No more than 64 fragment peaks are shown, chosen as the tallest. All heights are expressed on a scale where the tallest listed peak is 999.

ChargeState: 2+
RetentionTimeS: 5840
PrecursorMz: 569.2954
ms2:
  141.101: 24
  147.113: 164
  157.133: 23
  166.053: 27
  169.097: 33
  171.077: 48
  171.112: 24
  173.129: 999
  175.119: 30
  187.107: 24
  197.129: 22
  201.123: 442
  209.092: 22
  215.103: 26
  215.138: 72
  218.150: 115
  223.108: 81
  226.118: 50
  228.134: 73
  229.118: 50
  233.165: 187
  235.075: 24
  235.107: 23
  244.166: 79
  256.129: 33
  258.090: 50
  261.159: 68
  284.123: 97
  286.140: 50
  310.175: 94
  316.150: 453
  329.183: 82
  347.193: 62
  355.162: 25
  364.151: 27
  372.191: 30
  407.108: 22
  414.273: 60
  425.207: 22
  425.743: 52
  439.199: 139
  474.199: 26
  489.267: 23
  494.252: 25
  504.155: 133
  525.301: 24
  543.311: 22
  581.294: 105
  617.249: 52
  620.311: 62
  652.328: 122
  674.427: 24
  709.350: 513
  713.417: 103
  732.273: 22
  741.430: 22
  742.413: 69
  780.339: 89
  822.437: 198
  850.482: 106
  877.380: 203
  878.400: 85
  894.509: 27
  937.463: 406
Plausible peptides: {"SLDLGASFEAK": "99%"}
Formula: C50H80N12O18; Theoretical neutral mass: 1136.5714 Da; Intensity explained: 59%; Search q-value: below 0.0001; Protein: Formyl transferase N-terminal domain-containing protein (B9G79_03630, A0A1Z3N5N2); Order taken from the database: S1-L2, S7-F8
Identified fragments:
  147.11 y1
  171.11 LG internal
  173.13 a2
  201.12 b2
  218.15 y2
  229.12 LD internal
  235.11 SF internal
  286.14 DLG internal
  316.15 b3
  329.18 y3-H2O
  347.19 y3
  364.15 SFE internal
  581.29 y5
  652.33 y6
  709.35 y7
  822.44 y8
  937.46 y9

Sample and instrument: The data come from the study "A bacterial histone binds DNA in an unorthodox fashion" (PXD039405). Conditions of this sample: organism: Bdellovibrio bacteriovorus; material: cells; extract: whole cell extract; method: Q Exactive, HCD, 120 min gradient. The proteins were cleaved with trypsin. Peptide fragmentation: HCD.